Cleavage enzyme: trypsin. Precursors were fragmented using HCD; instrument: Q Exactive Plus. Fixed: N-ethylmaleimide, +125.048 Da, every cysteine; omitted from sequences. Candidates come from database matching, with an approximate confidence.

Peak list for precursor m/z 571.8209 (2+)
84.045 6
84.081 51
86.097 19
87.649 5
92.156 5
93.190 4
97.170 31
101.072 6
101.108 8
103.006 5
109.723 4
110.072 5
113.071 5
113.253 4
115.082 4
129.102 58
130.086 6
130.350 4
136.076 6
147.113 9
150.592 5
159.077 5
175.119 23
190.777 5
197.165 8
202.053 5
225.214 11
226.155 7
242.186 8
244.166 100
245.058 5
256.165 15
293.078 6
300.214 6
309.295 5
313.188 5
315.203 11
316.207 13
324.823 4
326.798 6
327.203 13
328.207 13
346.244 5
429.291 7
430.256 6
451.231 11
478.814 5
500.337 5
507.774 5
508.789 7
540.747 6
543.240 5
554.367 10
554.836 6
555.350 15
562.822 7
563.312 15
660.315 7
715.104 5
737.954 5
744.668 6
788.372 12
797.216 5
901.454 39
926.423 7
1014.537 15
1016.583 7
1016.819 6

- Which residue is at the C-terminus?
  Arginine (R)

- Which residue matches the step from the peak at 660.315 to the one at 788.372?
  The residue mass of glutamine (Q) is 128.059, which matches the gap of 128.057.

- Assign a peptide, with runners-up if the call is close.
  KIIQECKR, probable

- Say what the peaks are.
  84.08 [immonium K-NH3]; 901.45 [y6]; 175.12 [y1]; 86.10 [immonium L/I]; 563.31 [p-NH3++]; 1014.54 [y7]; 788.37 [y5]; 451.23 [y6++]; 242.19 [b2]; 101.11 [a1]; 660.32 [y4]; 84.05 [immonium E-H2O]; 101.07 [immonium Q]; 507.77 [y7++]

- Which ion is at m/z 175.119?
  The ion at m/z 175.119 is y1, corresponding to the last residue (R), charge 1+.

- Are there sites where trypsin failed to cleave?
  It contains 2, located after K1 and K7.

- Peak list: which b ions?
  b2.